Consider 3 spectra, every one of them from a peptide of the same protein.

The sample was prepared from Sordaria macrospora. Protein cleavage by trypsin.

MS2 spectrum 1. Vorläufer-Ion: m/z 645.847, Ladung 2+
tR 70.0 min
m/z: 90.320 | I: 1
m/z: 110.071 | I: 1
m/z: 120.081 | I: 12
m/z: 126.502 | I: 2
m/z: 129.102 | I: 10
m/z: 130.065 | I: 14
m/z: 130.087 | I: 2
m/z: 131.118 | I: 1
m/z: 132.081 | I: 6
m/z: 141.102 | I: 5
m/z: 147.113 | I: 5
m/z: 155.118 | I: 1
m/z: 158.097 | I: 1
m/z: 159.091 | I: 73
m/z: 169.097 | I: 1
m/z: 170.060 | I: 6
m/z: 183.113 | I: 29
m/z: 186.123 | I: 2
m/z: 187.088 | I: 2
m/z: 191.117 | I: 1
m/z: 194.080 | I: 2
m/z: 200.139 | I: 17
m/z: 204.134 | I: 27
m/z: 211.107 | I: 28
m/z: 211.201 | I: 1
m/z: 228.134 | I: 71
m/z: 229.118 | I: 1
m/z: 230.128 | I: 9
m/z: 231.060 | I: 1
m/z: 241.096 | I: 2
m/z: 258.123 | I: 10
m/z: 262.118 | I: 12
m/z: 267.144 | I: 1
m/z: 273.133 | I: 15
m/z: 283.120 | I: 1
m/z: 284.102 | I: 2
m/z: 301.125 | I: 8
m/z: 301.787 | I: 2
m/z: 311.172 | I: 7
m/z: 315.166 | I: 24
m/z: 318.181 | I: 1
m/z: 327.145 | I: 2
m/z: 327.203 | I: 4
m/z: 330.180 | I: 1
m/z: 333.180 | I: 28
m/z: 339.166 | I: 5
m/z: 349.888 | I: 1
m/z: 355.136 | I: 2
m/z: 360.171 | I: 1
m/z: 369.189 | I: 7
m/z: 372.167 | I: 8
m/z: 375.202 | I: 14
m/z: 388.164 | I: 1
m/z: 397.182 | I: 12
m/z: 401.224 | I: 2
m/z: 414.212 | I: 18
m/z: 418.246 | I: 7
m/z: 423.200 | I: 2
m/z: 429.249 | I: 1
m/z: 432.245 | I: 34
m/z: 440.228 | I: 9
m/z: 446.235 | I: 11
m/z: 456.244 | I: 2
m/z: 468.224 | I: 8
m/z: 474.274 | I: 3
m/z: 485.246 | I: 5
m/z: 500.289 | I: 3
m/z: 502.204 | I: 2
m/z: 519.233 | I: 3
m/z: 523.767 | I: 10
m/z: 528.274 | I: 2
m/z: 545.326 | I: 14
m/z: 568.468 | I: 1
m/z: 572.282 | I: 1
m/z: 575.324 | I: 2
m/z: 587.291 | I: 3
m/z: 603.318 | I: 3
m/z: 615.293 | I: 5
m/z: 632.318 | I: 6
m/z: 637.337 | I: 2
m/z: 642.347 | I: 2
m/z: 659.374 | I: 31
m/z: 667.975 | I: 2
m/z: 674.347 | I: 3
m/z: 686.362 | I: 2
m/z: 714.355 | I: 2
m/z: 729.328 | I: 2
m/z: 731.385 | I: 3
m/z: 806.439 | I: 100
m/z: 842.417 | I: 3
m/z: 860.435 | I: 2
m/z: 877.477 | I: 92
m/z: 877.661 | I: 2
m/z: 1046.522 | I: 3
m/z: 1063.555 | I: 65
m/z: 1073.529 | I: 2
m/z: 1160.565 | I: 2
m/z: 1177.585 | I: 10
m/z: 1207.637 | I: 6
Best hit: LNWAFNIVEGK (99%)
Identified fragments:
  806.439 y7
  877.477 y8
  159.091 W immonium
  228.134 b2
  1063.555 y9
  432.245 y4
  659.374 y6
  211.107 b2-17
  333.180 y3
  204.134 y2
  315.166 y3-18
  414.212 b3
  200.139 a2
  545.326 y5
  375.202 internal-FNI
  120.081 F immonium
  397.182 b3-17
  262.118 internal-FN
  446.235 internal-AFNI
  523.767 y9-17^2
  258.123 internal-WA
  129.102 y1-18
  230.128 internal-WA-28
  372.167 internal-NWA
  468.224 b4-17
  632.318 b5
  147.113 y1
  485.246 b4
  615.293 b5-17
  327.203 internal-NIV
  519.233 internal-NWAF
  842.417 b7-17
  1046.522 y9-17
  642.347 y6-17
  729.328 b6-17
  186.123 y2-18
  1160.565 y10-17
  637.337 prec-17^2
  130.087 y1-17
  456.244 internal-NIVE
  229.118 internal-VE

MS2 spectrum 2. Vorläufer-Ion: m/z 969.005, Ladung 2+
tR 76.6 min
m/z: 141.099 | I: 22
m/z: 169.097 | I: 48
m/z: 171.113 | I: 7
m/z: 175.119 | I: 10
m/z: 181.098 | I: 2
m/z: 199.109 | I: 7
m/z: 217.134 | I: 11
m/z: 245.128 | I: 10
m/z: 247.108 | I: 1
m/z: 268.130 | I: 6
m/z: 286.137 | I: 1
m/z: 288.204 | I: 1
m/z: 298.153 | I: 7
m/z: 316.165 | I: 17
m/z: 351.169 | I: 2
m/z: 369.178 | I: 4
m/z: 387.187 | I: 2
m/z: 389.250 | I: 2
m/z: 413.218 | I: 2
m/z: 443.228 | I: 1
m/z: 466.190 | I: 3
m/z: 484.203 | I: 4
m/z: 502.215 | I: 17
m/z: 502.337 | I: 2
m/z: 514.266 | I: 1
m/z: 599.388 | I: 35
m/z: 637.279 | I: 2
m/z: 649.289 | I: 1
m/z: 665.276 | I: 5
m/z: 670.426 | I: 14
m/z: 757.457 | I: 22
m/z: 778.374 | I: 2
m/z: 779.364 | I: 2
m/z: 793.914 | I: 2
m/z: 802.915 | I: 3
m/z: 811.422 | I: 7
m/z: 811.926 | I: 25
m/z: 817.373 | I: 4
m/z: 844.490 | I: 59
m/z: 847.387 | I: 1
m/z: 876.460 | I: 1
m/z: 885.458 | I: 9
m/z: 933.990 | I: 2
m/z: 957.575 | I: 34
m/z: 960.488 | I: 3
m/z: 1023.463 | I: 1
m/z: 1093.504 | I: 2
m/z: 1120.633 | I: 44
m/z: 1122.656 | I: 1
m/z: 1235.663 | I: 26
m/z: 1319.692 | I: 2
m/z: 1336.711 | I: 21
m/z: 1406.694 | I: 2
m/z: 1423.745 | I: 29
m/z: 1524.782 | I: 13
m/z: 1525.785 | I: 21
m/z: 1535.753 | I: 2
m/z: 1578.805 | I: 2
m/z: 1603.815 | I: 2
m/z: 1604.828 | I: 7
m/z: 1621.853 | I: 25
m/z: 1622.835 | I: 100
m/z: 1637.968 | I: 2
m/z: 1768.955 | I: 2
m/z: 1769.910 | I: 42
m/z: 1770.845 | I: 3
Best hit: APFPTSTDYLSSAPLTLR (99%)
Identified fragments:
  844.490 y8
  169.097 b2
  1120.633 y10
  599.388 y5
  957.575 y9
  1423.745 y13
  1235.663 y11
  1621.853 y15
  757.457 y7
  1525.785 y14 M+1
  1336.711 y12
  316.165 b3
  502.215 internal-PTSTD
  670.426 y6
  1524.782 y14
  217.134 internal-PF-28
  245.128 internal-PF
  175.119 y1
  298.153 b3-18
  199.109 internal-PT
  811.422 y15^2
  171.113 internal-PT-28
  1604.828 y15-17
  665.276 internal-PTSTDY
  817.373 b8
  802.915 y15-17^2
  960.488 prec-17^2
  389.250 y3
  502.337 y4
  387.187 internal-PTST
  413.218 b4
  181.098 internal-PT-18
  1319.692 y12-17
  288.204 y2
  514.266 b5
  443.228 internal-PFPT

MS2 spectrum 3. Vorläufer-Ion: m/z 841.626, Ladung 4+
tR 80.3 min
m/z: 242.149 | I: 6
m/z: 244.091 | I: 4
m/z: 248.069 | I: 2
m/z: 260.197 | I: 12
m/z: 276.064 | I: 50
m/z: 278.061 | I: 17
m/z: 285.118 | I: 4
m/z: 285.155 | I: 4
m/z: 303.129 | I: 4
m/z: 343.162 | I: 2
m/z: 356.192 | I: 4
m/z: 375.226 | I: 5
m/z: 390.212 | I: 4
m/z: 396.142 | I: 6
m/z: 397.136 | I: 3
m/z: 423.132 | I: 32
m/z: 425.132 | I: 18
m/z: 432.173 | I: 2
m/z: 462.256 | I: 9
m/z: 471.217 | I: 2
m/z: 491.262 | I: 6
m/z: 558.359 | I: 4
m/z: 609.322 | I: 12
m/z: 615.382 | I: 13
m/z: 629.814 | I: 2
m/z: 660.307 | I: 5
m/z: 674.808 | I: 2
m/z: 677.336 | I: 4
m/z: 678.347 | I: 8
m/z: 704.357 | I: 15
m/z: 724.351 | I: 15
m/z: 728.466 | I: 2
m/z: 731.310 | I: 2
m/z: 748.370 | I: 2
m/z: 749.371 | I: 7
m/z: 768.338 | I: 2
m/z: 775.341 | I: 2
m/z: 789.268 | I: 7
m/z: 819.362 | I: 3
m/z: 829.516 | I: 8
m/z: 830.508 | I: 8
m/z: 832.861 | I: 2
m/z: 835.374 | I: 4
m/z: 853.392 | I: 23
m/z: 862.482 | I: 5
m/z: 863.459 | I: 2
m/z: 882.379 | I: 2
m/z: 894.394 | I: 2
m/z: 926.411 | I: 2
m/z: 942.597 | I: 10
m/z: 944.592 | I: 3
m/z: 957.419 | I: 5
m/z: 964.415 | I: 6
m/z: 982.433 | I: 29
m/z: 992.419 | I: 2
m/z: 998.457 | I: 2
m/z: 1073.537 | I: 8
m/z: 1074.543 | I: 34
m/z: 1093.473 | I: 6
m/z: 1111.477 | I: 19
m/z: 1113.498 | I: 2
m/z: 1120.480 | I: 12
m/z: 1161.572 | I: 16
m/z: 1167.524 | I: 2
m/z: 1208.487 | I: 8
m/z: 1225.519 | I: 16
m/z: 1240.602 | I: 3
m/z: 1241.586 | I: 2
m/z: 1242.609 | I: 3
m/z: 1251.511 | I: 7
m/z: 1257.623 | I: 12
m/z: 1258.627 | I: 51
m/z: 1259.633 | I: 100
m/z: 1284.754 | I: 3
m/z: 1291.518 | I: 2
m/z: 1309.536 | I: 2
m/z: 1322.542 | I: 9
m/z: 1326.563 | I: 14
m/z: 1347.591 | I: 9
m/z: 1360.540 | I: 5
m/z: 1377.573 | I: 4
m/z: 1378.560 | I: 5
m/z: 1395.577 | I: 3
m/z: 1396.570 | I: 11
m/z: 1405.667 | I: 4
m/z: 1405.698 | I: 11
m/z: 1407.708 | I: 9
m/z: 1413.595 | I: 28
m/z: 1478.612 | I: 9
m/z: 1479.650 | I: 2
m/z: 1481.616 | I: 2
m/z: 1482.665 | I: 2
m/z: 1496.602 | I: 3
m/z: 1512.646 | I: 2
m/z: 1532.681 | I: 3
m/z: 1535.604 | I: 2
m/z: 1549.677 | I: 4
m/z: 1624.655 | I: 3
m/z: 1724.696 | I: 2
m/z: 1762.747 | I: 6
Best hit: NLGANDIYHWYMASSGAVSTNEEEDFSDLK (99%)
Identified fragments:
  982.433 y8
  1413.595 y12
  853.392 y7
  1111.477 y9
  1225.519 y10
  724.351 y6
  1326.563 y11
  260.197 y2
  609.322 y5
  1396.570 y12-17
  462.256 y4
  1347.591 b11
  1208.487 y10-17
  964.415 y8-18
  1762.747 b16-18
  242.149 internal-LGA
  1093.473 y9-18
  375.226 y3
  303.129 internal-STN
  1549.677 b13
  285.118 internal-STN-18
  285.155 b3
  835.374 y7-18
  356.192 b4
  1395.577 y12-18
  1532.681 b13-17
  731.310 b12-17^2
  926.411 b17^2
  1309.536 y11-17
  1512.646 y13
  998.457 b9
  432.173 internal-STNE
  343.162 internal-NDI
  775.341 b13^2
  1167.524 b10-17
  882.379 b16-17^2
Likely co-fragmented peptide: C[+57.0215]DFPSPDLAWTGWK/2 at m/z 840.38, with b2 276.064, y3 390.212, b3 423.132, y4 491.262, y5 677.336, y9 1073.537, y11 1257.623

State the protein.
Scavenger mRNA decapping enzyme (SMACR_07057, A0A8S8ZF18).

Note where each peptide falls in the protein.
APFPTSTDYLSSAPLTLR (48-65), NLGANDIYHWYMASSGAVSTNEEEDFSDLK (69-98), LNWAFNIVEGK (145-155).

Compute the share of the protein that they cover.
The sequence coverage is 59 of 326 residues, equal to 18%.